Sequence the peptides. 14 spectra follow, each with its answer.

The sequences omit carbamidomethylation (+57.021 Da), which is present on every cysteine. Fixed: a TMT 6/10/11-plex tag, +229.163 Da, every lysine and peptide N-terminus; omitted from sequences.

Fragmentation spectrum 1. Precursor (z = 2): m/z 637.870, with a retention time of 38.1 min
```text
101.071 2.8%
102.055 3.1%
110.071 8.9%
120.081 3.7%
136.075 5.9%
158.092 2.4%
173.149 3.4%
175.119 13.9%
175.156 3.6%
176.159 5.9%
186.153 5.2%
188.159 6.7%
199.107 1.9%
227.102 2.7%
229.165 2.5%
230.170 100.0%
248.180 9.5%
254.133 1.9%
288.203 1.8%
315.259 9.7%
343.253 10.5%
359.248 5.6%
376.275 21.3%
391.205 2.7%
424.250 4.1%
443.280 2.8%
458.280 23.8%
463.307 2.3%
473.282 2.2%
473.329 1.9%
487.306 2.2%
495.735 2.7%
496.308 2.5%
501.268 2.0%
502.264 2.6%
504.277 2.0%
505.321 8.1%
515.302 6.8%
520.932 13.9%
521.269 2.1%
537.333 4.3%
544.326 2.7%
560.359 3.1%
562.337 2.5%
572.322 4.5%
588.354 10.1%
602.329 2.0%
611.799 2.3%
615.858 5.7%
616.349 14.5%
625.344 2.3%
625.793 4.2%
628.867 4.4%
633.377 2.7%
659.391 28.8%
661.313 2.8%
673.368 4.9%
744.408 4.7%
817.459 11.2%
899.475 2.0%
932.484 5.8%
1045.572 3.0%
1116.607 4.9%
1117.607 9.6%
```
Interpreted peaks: 376.275 y1 +K, 505.321 y2 +E, 562.337 y3 +G, 659.391 y4 +P, 817.459 y6 +GT, 932.484 y7 +D, 343.253 b1 +L, 458.280 b2 +D, 515.302 b3 +G, 616.349 b4 +T, 359.248 y1-NH3, 544.326 y3-H2O, 315.259 a1, 487.306 a3, 588.354 a4, 628.867 p-H2O++, 102.055 imm. E, 230.170 tag ion
Putative peptide: LDGTPGEK (99%)
Residues whose order the peaks leave open: none

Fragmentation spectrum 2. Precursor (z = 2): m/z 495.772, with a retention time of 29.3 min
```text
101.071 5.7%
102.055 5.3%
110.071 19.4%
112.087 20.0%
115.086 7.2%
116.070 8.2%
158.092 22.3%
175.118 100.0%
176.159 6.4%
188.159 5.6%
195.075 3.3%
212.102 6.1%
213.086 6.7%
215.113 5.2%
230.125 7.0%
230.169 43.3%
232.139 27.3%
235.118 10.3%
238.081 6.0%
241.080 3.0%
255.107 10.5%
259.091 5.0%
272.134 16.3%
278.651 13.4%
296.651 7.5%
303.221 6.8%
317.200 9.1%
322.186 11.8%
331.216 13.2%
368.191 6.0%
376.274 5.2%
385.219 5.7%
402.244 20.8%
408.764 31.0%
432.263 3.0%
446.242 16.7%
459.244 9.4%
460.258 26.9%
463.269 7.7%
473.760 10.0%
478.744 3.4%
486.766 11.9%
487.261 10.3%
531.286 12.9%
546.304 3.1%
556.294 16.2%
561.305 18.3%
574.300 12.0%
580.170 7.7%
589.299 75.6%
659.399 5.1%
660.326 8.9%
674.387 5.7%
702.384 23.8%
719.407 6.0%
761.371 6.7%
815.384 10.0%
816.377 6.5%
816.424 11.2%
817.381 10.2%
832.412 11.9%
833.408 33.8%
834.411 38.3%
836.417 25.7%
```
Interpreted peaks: 175.118 y1 +R, 232.139 y2 +G, 531.286 y5 +TTP, 660.326 y6 +E, 331.216 b1 +T, 460.258 b2 +E, 561.305 b3 +T, 816.424 b6 +TPG, 158.092 y1-NH3, 215.113 y2-NH3, 303.221 a1, 432.263 a2, 486.766 p-H2O++, 487.261 p-NH3++, 102.055 imm. E, 112.087 imm. R-NH3, 230.169 tag ion
Putative peptide: TETTPGR (90%)
Residues whose order the peaks leave open: T4-P5

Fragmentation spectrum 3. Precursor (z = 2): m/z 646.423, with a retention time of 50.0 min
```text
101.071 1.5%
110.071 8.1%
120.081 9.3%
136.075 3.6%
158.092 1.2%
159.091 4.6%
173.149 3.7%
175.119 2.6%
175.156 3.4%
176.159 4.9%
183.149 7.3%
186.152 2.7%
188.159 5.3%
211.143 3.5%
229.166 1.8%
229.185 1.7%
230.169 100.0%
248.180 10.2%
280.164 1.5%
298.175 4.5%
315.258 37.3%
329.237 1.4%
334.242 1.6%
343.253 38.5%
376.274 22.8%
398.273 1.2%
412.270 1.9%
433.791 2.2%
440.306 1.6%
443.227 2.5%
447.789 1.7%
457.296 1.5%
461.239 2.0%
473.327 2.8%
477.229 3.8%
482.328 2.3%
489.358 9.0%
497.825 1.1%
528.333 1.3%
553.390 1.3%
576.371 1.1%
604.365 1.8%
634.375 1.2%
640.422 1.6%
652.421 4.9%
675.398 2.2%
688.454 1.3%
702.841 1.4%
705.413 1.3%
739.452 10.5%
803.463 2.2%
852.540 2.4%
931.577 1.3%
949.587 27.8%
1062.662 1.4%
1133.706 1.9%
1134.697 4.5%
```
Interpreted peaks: 376.274 y1 +K, 652.421 y3 +LY, 739.452 y4 +S, 852.540 y5 +L, 949.587 y6 +P, 343.253 b1 +L, 440.306 b2 +P, 553.390 b3 +L, 640.422 b4 +S, 931.577 y6-H2O, 315.258 a1, 280.164 internal PLS-H2O, 298.175 internal PLS, 136.075 imm. Y, 230.169 tag ion
Putative peptide: LPLSLYK (95%)
Residues whose order the peaks leave open: L5-Y6

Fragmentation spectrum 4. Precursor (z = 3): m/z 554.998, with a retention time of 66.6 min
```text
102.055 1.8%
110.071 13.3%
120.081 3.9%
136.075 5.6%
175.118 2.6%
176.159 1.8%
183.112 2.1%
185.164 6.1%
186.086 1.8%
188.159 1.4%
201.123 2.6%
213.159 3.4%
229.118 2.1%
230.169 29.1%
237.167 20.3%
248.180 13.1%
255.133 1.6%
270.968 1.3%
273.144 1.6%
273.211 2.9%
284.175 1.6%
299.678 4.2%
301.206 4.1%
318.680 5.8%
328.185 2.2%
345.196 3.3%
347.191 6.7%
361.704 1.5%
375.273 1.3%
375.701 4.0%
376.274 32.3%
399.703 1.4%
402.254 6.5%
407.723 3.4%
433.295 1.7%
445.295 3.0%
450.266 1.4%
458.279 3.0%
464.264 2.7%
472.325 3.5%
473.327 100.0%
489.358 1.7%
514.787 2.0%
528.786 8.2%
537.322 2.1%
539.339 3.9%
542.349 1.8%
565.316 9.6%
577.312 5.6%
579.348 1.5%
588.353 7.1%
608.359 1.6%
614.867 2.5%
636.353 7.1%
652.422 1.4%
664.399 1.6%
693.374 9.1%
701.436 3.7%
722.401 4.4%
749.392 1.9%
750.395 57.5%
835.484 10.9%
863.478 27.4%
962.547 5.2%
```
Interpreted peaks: 376.274 y1 +K, 473.327 y2 +P, 237.167 y2++, 588.353 y3 +D, 701.436 y4 +L, 301.206 b1 +A, 402.254 b2 +T, 565.316 b3 +Y, 636.353 b4 +A, 693.374 b5 +G, 750.395 b6 +G, 863.478 b7 +L, 962.547 b8 +V, 273.211 a1, 537.322 a3, 608.359 a4, 722.401 a6, 835.484 a7, 185.164 internal LV-CO, 186.086 internal AGG, 201.123 internal LD-CO, 213.159 internal LV, 229.118 internal LD, 328.185 internal VLD, 136.075 imm. Y, 230.169 tag ion
Putative peptide: ATYAGGLVLDPK (99%)
Residues whose order the peaks leave open: none

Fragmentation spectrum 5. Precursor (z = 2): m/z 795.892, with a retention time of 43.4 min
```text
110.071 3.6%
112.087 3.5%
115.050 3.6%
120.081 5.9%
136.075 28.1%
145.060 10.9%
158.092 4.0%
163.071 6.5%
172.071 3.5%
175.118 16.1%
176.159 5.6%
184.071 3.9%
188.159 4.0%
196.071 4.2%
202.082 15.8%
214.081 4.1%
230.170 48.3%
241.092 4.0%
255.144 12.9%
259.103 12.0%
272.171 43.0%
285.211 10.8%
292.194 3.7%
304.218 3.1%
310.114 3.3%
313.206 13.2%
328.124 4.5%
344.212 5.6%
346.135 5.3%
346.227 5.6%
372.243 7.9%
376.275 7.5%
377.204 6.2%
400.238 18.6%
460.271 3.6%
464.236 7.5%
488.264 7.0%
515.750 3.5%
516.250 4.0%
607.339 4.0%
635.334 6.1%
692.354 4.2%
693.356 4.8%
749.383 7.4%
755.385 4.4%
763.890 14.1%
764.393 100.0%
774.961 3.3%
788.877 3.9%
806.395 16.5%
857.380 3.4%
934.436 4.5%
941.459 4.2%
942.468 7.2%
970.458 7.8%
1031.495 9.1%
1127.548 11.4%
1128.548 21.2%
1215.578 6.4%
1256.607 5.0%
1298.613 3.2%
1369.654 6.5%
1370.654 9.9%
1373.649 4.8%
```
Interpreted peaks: 175.118 y1 +R, 272.171 y2 +P, 515.750 y9++, 1127.548 y10 +P, 377.204 b1 +M(ox), 464.236 b2 +S, 158.092 y1-NH3, 255.144 y2-NH3, 400.238 b2-CH4SO, 763.890 p-CH4SO++, 112.087 imm. R-NH3, 120.081 imm. F, 230.170 tag ion, 516.250 y9++ isotope
Putative peptide: M(ox)SPPPSSFNEPR (99%)
Residues whose order the peaks leave open: P4-E10

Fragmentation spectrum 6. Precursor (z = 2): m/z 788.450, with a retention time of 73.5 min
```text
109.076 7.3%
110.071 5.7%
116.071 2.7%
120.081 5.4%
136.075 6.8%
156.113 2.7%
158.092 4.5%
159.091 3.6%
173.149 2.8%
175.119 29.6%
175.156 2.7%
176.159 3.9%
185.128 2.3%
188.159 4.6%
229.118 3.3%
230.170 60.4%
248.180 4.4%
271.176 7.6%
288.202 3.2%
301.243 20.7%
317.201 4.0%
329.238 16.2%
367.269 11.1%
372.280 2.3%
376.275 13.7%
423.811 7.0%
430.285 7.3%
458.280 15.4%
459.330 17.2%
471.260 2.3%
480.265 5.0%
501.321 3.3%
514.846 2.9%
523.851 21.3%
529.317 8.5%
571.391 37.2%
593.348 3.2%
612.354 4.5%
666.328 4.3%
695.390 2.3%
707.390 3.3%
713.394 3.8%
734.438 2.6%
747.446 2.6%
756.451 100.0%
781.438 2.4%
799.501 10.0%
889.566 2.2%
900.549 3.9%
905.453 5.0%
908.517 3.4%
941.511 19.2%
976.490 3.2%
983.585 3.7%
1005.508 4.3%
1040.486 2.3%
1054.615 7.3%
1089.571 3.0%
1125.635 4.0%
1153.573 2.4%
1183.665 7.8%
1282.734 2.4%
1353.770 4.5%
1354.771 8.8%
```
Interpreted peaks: 175.119 y1 +R, 288.202 y2 +L, 571.391 y5 +LAV, 799.501 y7 +LD, 900.549 y8 +T, 329.238 b1 +V, 458.280 b2 +E, 529.317 b3 +A, 1005.508 b7, 158.092 y1-NH3, 271.176 y2-NH3, 983.585 y9-CH4SO, 1054.615 y10-CH4SO, 1183.665 y11-CH4SO, 612.354 b4-CH4SO, 941.511 b7-CH4SO, 1125.635 b9-CH4SO, 301.243 a1, 430.285 a2, 501.321 a3, 756.451 p-CH4SO++, 230.170 tag ion
Putative peptide: VEAM(ox)TLDLAVLR (99%)
Residues whose order the peaks leave open: L6-D7, L8-V10

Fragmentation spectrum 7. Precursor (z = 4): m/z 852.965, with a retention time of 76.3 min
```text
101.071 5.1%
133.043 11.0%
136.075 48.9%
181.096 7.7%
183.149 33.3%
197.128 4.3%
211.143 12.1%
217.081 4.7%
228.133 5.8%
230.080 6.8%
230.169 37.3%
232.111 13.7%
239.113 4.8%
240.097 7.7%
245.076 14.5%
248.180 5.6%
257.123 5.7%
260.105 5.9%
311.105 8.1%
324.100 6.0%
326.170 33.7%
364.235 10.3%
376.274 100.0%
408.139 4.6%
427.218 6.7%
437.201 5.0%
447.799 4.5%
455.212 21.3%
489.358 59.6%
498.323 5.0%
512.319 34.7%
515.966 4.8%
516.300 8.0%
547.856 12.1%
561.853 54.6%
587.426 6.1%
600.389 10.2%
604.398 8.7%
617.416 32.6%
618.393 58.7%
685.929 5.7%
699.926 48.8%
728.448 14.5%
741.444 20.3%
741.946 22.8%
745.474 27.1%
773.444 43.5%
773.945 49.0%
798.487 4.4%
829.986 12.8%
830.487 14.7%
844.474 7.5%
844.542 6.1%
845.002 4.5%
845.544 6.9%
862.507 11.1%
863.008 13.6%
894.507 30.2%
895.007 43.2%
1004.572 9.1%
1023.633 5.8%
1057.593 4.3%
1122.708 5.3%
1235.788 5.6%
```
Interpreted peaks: 376.274 y1 +K, 489.358 y2 +L, 617.416 y3 +Q, 745.474 y4 +Q, 844.542 y5 +V, 1004.572 y6 +C, 587.426 b1 +K, 447.799 b4++ +HGL, 1023.633 b5 +E, 512.319 b5++, 1122.708 b6 +V, 561.853 b6++, 1235.788 b7 +I, 618.393 b7++, 699.926 b8++ +Y, 773.444 b9++ +M(ox), 515.966 b9+++, 829.986 b10++ +I, 894.507 b11++ +E, 600.389 y3-NH3, 728.448 y4-NH3, 183.149 internal PI-CO, 211.143 internal PI, 217.081 internal DE-CO, 228.133 internal VQ, 232.111 internal CV-CO, 245.076 internal DE, 257.123 internal QQ, 260.105 internal CV, 311.105 internal YM(ox), 324.100 internal YC, 326.170 internal PID, 408.139 internal DEY, 455.212 internal EPID, 101.071 imm. Q, 133.043 imm. C(cam), 136.075 imm. Y, 230.169 tag ion, 516.300 b9+++ isotope, 773.945 b9++ isotope, 830.487 b10++ isotope, 895.007 b11++ isotope
Putative peptide: KHGLEVIYM(ox)IEPIDEYCVQQLK (99%)
Residues whose order the peaks leave open: H2-L4, P12-Y16

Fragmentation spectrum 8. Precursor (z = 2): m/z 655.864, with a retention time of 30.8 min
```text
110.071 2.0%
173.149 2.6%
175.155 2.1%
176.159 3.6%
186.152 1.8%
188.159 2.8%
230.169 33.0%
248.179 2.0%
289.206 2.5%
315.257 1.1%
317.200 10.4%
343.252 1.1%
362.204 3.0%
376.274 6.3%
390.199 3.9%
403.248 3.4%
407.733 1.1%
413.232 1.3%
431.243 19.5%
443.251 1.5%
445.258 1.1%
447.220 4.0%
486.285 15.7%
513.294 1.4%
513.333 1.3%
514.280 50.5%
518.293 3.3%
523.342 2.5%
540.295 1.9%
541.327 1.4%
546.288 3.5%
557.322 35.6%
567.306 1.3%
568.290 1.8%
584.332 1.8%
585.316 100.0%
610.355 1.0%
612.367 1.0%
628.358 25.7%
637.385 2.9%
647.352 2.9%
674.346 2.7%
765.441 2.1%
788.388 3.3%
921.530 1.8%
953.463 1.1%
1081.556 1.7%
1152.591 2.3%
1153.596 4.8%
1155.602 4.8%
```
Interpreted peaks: 376.274 y1 +K, 523.342 y2 +F, 637.385 y3 +N, 765.441 y4 +Q, 921.530 y6 +GV, 390.199 b1 +C, 447.220 b2 +G, 546.288 b3 +V, 674.346 b4 +Q, 788.388 b5 +N, 362.204 a1, 518.293 a3, 647.352 p-NH3++, 230.169 tag ion
Putative peptide: CGVQNFK (90%)
Residues whose order the peaks leave open: none

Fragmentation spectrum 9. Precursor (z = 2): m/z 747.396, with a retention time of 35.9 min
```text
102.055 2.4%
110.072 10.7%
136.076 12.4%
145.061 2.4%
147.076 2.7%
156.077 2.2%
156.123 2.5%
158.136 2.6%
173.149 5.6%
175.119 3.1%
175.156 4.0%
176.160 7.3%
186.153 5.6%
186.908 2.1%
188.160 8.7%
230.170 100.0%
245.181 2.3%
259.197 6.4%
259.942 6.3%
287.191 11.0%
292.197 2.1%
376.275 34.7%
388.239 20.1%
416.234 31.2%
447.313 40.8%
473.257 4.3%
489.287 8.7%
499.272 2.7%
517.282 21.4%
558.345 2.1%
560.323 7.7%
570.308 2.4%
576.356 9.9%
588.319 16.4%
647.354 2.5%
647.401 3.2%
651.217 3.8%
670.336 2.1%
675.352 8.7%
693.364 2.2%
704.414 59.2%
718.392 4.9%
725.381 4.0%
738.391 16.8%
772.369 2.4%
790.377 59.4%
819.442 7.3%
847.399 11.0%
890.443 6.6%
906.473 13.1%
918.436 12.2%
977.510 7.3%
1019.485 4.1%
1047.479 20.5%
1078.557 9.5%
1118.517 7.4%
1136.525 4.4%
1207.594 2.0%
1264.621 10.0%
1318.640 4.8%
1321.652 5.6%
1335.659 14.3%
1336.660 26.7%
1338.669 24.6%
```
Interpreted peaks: 376.275 y1 +K, 447.313 y2 +A, 576.356 y3 +E, 704.414 y5 +GA, 819.442 y6 +D, 906.473 y7 +S, 977.510 y8 +A, 1078.557 y9 +T, 1207.594 y10 +E, 287.191 b1 +G, 416.234 b2 +E, 517.282 b3 +T, 588.319 b4 +A, 675.352 b5 +S, 790.377 b6 +D, 847.399 b7 +G, 918.436 b8 +A, 1047.479 b9 +E, 1118.517 b10 +A, 558.345 y3-H2O, 499.272 b3-H2O, 570.308 b4-H2O, 772.369 b6-H2O, 259.197 a1, 388.239 a2, 489.287 a3, 560.323 a4, 647.354 a5, 890.443 a8, 1019.485 a9, 738.391 p-H2O++, 102.055 imm. E, 230.170 tag ion
Putative peptide: GETASDGAEAK (99%)
Residues whose order the peaks leave open: none

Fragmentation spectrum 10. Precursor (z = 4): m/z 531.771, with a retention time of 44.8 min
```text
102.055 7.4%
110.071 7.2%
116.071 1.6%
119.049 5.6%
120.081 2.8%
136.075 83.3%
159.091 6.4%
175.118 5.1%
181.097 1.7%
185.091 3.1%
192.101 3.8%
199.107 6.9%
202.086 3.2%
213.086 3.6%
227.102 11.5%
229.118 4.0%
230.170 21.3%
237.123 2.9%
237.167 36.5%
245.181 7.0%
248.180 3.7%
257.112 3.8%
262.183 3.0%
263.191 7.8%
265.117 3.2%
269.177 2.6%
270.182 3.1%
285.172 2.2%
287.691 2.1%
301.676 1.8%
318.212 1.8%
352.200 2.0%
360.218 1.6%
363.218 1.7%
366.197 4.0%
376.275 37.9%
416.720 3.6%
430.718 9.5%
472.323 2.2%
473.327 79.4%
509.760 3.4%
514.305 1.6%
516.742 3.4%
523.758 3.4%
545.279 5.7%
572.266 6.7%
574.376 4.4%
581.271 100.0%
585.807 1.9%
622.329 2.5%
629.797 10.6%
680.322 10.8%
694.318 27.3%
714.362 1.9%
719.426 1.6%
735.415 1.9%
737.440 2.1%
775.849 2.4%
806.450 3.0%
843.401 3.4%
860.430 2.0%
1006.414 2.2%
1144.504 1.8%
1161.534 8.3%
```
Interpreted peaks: 376.275 y1 +K, 473.327 y2 +P, 237.167 y2++, 574.376 y3 +T, 287.691 y3++, 737.440 y4 +Y, 301.676 b3++ +SRE, 366.197 b4++ +E, 860.430 b5 +E, 430.718 b5++, 523.758 b6++ +W, 1161.534 b7 +D, 581.271 b7++, 629.797 b8++ +P, 694.318 b9++ +E, 775.849 b10++ +Y, 719.426 y4-H2O, 360.218 y4-H2O++, 714.362 b4-NH3, 843.401 b5-NH3, 1144.504 b7-NH3, 572.266 b7-H2O++, 181.097 internal TP-H2O, 185.091 internal DP-CO, 199.107 internal TP, 213.086 internal DP, 227.102 internal PE, 237.123 internal YT-CO, 265.117 internal YT, 102.055 imm. E, 136.075 imm. Y, 159.091 imm. W, 230.170 tag ion
Putative peptide: SREEEWDPEYTPK (99%)
Residues whose order the peaks leave open: S1-E3

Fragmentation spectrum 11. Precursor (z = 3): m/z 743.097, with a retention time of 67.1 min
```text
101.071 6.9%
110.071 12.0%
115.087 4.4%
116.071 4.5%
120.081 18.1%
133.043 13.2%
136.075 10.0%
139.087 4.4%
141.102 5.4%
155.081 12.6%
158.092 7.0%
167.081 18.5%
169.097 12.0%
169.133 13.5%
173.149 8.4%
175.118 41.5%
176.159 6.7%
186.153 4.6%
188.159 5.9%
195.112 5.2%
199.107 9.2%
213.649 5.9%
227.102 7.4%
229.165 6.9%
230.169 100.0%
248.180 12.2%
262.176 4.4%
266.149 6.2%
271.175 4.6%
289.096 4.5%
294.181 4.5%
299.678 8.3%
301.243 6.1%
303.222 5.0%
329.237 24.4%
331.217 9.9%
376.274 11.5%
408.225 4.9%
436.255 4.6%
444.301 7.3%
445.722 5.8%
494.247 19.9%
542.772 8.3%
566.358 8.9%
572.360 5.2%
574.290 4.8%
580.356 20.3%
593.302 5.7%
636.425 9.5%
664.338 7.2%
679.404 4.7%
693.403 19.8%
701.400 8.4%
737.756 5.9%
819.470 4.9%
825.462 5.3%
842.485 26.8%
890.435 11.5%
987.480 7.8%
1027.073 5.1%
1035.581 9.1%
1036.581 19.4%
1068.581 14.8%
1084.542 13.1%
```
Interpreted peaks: 175.118 y1 +R, 842.485 y7, 1068.581 y9 +PE, 331.217 b1 +T, 444.301 b2 +L, 572.360 b3 +Q, 701.400 b4 +E, 580.356 b6++ +TK, 693.403 b8++ +PE, 158.092 y1-NH3, 271.175 y2-NH3, 825.462 y7-NH3, 303.222 a1, 294.181 internal PPV, 408.225 internal PPVN, 101.071 imm. Q, 120.081 imm. F, 230.169 tag ion
Putative peptide: TLQETKPEPPVNFLR (99%)
Residues whose order the peaks leave open: T5-K6, P7-E8, P9-L14

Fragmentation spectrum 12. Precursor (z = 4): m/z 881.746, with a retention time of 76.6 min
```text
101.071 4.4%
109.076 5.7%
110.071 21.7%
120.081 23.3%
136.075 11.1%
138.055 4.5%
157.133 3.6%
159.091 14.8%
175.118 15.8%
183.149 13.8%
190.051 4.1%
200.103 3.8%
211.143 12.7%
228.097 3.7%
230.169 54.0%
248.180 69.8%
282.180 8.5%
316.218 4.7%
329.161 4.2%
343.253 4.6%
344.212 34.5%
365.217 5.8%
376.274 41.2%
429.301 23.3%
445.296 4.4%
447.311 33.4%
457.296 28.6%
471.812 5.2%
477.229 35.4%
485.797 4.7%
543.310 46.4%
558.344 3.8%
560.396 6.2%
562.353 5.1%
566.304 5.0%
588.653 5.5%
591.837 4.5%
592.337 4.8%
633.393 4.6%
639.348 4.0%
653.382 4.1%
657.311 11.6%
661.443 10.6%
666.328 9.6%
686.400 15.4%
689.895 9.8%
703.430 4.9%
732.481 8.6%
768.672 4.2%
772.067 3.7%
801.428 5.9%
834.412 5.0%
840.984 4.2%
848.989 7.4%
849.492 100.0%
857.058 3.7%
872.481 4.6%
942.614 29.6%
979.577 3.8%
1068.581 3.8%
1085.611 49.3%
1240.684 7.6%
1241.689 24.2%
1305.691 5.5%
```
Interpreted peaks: 376.274 y1 +K, 447.311 y2 +A, 560.396 y3 +I, 661.443 y4 +T, 732.481 y5 +A, 942.614 y7 +PL, 471.812 y7++, 485.797 b7++, 1085.611 b8 +D, 543.310 b8++, 591.837 b9++ +P, 689.895 b11++ +PV, 429.301 y2-H2O, 1068.581 b8-NH3, 282.180 internal PLA, 101.071 imm. Q, 230.169 tag ion, 592.337 b9++ isotope
Putative peptide: RPSSSILDPPVSSGTASSSAQALGVPLATIAK (90%)
Residues whose order the peaks leave open: R1-L7, P10-V11, S12-V25, P26-L27

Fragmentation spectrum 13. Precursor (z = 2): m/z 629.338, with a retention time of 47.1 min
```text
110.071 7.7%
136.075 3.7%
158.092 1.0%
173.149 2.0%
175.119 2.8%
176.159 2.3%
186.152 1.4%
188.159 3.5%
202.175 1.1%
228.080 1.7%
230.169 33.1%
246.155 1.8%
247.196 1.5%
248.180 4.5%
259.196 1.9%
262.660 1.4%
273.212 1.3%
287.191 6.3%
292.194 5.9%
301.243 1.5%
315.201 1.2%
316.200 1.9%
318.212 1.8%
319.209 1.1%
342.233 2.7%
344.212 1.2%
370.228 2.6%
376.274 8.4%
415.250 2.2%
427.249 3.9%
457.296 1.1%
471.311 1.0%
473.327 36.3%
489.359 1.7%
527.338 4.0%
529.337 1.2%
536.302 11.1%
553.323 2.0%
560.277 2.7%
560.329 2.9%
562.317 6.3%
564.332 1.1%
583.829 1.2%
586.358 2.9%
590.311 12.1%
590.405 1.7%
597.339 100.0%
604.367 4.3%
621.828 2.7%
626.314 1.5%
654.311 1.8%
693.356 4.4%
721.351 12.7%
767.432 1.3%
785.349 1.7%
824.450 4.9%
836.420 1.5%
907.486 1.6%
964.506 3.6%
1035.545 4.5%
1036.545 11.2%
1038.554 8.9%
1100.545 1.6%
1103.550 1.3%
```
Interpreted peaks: 376.274 y1 +K, 473.327 y2 +P, 604.367 y3 +M, 767.432 y4 +Y, 824.450 y5 +G, 287.191 b1 +G, 654.311 b4 +M(ox)GY, 785.349 b5 +M, 586.358 y3-H2O, 907.486 y6-CH4SO, 370.228 b2-CH4SO, 427.249 b3-CH4SO, 590.311 b4-CH4SO, 721.351 b5-CH4SO, 259.196 a1, 626.314 a4, 597.339 p-CH4SO++, 136.075 imm. Y, 230.169 tag ion
Putative peptide: GM(ox)GYMPK (99%)
Residues whose order the peaks leave open: none

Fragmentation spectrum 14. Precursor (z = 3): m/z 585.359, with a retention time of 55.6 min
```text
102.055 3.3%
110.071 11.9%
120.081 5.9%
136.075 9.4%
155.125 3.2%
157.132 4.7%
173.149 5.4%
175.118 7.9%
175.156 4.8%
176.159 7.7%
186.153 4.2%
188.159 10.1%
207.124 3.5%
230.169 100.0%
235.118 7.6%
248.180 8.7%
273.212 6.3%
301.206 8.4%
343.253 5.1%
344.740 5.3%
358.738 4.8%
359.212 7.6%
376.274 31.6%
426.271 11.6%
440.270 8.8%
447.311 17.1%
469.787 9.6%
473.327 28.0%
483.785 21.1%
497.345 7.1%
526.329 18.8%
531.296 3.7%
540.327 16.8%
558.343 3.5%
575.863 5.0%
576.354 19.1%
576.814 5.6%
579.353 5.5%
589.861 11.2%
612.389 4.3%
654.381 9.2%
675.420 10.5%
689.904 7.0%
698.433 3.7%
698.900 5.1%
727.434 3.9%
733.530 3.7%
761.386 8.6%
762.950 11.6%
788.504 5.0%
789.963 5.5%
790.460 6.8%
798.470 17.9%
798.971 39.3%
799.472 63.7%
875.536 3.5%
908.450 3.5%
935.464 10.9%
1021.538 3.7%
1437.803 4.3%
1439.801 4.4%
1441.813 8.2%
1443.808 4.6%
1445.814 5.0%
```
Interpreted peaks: 376.274 y1 +K, 447.311 y2 +A, 576.354 y3 +E, 675.420 y4 +V, 788.504 y5 +L, 875.536 y6 +S, 698.433 y8++ +KY, 359.212 b1 +E, 358.738 b2++ +K, 440.270 b3++ +Y, 483.785 b4++ +S, 540.327 b5++ +L, 589.861 b6++ +V, 654.381 b7++ +E, 689.904 b8++ +A, 558.343 y3-H2O, 579.353 p-H2O+++, 102.055 imm. E, 136.075 imm. Y, 230.169 tag ion
Putative peptide: EKYSLVEAK (99%)
Residues whose order the peaks leave open: none

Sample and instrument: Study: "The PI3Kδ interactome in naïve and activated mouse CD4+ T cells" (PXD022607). The sample is from Mus musculus. Conditions of this sample: material: CD4+ T cell blasts; extract: streptavidin affinity purification; mixed: p110δ-AviTag vs control pull-down, unstimulated vs TCR-stimulated. Cleaved with trypsin. Setup: Q Exactive Plus, HCD.